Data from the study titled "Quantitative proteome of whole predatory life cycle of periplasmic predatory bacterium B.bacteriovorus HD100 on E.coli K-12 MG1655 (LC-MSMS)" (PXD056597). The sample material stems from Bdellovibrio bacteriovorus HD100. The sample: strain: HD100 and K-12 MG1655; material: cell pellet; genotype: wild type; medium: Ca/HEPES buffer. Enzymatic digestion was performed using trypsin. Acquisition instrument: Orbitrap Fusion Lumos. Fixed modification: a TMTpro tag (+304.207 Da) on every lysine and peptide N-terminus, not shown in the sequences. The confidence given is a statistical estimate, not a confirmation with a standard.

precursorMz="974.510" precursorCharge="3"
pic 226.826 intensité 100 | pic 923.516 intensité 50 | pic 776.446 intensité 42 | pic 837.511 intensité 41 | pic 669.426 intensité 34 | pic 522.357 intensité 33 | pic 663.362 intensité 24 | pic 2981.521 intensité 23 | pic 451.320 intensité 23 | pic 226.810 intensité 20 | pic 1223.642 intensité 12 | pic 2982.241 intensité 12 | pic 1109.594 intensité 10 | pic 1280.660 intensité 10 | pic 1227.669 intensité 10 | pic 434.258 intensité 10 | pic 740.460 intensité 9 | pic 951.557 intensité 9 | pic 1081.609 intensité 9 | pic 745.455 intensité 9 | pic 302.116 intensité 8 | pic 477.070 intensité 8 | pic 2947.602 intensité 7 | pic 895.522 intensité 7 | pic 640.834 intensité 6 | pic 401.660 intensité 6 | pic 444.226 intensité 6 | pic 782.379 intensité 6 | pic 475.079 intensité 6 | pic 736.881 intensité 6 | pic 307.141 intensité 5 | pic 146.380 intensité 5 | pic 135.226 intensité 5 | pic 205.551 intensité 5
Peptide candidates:
1. EAGTIFWNGPM[Oxidation]GIFENPAFAK | 99%
Modified residues: oxidation on M11
Elemental formula: C124[13C]14H203N27[15N]4O36S
Calculated mass: 2920.5079 Da
Cleavages seen: 14 of 20
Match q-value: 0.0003
From protein: Phosphoglycerate kinase (pgk, P62410)
Position in protein: 315-335
Taxon: Bdellovibrio bacteriovorus
Neutral mass: 2920.508 Da
Peak labels:
302.116 internal GPM[Oxidation]
434.258 b(1)
451.320 y(1)
522.357 y(2)
663.362 b(4)
669.426 y(3)
740.460 y(4)
776.446 b(5)
837.511 y(5)
895.522 a(6)
923.516 b(6)
951.557 y(6)
1109.594 b(7)
1223.642 b(8)
1227.669 y(8)
1280.660 b(9)